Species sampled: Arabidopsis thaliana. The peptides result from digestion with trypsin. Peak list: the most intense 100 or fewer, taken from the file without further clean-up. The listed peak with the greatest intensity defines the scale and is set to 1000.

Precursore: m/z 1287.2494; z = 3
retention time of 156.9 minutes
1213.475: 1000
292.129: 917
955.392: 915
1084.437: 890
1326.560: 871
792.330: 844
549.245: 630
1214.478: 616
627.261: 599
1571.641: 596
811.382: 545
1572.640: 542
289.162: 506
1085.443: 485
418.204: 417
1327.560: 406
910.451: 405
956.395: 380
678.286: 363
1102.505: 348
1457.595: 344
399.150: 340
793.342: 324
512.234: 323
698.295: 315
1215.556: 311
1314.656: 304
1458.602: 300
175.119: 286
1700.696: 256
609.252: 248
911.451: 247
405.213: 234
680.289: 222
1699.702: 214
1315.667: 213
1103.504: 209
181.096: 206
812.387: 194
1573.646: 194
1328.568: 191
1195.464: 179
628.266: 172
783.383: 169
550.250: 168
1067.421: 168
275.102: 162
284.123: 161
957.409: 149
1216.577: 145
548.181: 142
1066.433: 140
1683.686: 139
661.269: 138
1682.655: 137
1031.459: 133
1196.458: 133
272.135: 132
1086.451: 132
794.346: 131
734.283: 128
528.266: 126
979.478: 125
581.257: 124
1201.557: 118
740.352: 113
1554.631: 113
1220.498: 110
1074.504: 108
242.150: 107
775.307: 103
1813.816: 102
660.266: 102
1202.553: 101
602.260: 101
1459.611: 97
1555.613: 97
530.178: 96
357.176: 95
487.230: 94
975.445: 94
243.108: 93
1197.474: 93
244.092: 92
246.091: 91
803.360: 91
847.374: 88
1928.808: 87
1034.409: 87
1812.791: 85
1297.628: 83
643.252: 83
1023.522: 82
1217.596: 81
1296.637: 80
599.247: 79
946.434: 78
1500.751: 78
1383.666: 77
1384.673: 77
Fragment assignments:
175.12 y1+
289.16 y2+
418.20 y3+
549.25 y4+
678.29 y5+
792.33 y6+
955.39 y7+
1084.44 y8+
1213.48 y9+
1326.56 y10+
1457.60 y11+
1571.64 y12+
1699.70 y13+
1812.79 y14+
292.13 b2+
405.21 b3+
803.36 b7+
1031.46 b9+
1102.51 b10+
1314.66 b12+
1500.75 b14+
272.14 y2-NH3+
775.31 y6-NH3+
1066.43 y8-H2O+
1195.46 y9-H2O+
1554.63 y12-NH3+
275.10 b2-NH3+
1296.64 b12-H2O+
1297.63 b12-NH3+
1383.67 b13-H2O+
1074.50 a10+
242.15 internal QL
243.11 internal QN
244.09 internal NE
246.09 internal NM
284.12 internal PGE
357.18 internal DLQ
399.15 internal PGED
487.23 internal LQNM
512.23 internal PGEDL
627.26 internal PGEDLD
550.25 y4+ isotope
628.27 internal PGEDLD isotope
956.40 y7+ isotope
1085.44 y8+ isotope
1086.45 y8+ 2nd isotope
1103.50 b10+ isotope
1196.46 y9-H2O+ isotope
1214.48 y9+ isotope
1315.67 b12+ isotope
1327.56 y10+ isotope
1328.57 y10+ 2nd isotope
1384.67 b13-H2O+ isotope
1458.60 y11+ isotope
1459.61 y11+ 2nd isotope
1572.64 y12+ isotope
1573.65 y12+ 2nd isotope
1700.70 y13+ isotope
Assignment: YQLPGEDLDALVSVSSEEDLQNMLEEYNEMENR
Probability: 99%
Modified residues: none; Elemental formula: C162H251N41O64S2; Calculated monoisotopic mass: 3858.7088 Da; Bond coverage: 21 of 32; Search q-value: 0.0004; Precursor neutral mass: 3858.726 Da; Stretches of unproven order: Y1-Q2, P4-D7, L8-D9, L11-V12, S13-V14, S15-D19